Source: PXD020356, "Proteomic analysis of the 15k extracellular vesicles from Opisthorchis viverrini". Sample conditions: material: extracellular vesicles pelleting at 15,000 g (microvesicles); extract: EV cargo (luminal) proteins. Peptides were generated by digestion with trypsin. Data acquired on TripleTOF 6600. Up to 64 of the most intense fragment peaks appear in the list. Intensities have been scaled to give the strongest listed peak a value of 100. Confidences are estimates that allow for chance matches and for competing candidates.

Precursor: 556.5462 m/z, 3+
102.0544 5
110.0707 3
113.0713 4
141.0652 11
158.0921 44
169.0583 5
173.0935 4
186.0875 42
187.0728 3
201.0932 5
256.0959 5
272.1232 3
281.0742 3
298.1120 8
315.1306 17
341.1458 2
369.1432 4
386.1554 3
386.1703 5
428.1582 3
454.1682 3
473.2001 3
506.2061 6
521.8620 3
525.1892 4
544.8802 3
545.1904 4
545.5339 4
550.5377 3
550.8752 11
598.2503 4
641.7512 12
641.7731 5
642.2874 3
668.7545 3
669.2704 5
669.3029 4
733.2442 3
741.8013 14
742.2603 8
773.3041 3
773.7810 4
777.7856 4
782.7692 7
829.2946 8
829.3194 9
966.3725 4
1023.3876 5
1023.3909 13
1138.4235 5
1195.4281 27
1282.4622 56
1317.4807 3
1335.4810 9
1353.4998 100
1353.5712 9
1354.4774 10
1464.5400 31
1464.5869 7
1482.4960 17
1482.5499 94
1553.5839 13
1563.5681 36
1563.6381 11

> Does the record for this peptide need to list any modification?
Yes, specifically carbamidomethylation on C10 and carbamidomethylation on C13.

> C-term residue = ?
R, that is, arginine.

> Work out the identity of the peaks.
* 506.2061 = y4
* 669.2704 = y5 +Y
* 829.3194 = y6 +C[Carbamidomethyl]
* 966.3725 = y7 +H
* 1023.3876 = y8 +G
* 1138.4235 = y9 +D
* 1195.4281 = y10 +G
* 1282.4622 = y11 +S
* 1353.4998 = y12 +A
* 1482.5499 = y13 +E
* 1553.5839 = y14 +A
* 186.0875 = b2 +NA
* 315.1306 = b3 +E
* 386.1703 = b4 +A
* 473.2001 = b5 +S
* 1335.4810 = y12-18
* 668.7545 = y12-17(2+)
* 1464.5400 = y13-18
* 169.0583 = b2-17
* 369.1432 = b4-17
* 158.0921 = a2
* 550.5377 = parent-18(3+)
* 550.8752 = parent-17(3+)
* 272.1232 = int AEA
* 102.0544 = immonium E
* 110.0707 = immonium H

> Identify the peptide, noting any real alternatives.
NAEASGDGHC[Carbamidomethyl]YNC[Carbamidomethyl]GR
Assignment confidence: near certain, 99%